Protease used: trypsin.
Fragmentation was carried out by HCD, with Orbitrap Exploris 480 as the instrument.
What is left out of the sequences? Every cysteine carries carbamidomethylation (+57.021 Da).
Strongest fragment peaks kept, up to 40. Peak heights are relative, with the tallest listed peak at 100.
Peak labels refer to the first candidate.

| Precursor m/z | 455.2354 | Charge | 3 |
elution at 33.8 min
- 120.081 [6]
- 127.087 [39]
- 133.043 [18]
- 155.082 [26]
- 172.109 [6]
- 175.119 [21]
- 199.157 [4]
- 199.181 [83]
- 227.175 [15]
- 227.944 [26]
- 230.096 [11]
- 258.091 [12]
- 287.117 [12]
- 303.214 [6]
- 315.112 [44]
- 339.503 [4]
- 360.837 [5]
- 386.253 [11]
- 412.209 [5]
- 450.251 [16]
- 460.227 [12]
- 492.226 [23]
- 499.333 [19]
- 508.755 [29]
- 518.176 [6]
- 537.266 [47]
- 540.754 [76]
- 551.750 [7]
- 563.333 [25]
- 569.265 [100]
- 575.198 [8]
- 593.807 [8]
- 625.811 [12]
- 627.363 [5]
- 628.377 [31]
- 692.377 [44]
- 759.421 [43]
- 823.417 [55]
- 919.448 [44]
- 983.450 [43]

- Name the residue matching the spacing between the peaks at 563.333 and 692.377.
  Measured gap 129.044 versus residue mass 129.043: a match to glutamate (E).

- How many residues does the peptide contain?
  11 residues long.

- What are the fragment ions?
  175.119  y(1) +R
303.214  y(2) +K
450.251  y(3) +M[Oxidation]
563.333  y(4) +I
692.377  y(5) +E
823.417  y(6) +M
412.209  y(6) 2+
983.450  y(7) +C
492.226  y(7) 2+
540.754  y(8) 2+ +P
360.837  y(8) 3+
569.265  y(9) 2+ +G
625.811  y(10) 2+ +L
227.175  b(2) +LL
386.253  y(3)-CH4SO
499.333  y(4)-CH4SO
628.377  y(5)-CH4SO
759.421  y(6)-CH4SO
919.448  y(7)-CH4SO
460.227  y(7)-CH4SO 2+
508.755  y(8)-CH4SO 2+
537.266  y(9)-CH4SO 2+
593.807  y(10)-CH4SO 2+
199.181  a(2)
127.087  int. GP-CO
155.082  int. GP
230.096  int. PC-CO
258.091  int. PC
315.112  int. GPC
518.176  int. PCME
133.043  C(cam) immonium

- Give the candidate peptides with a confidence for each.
  LLGPCMEIM[Oxidation]KR
P(correct): 0.99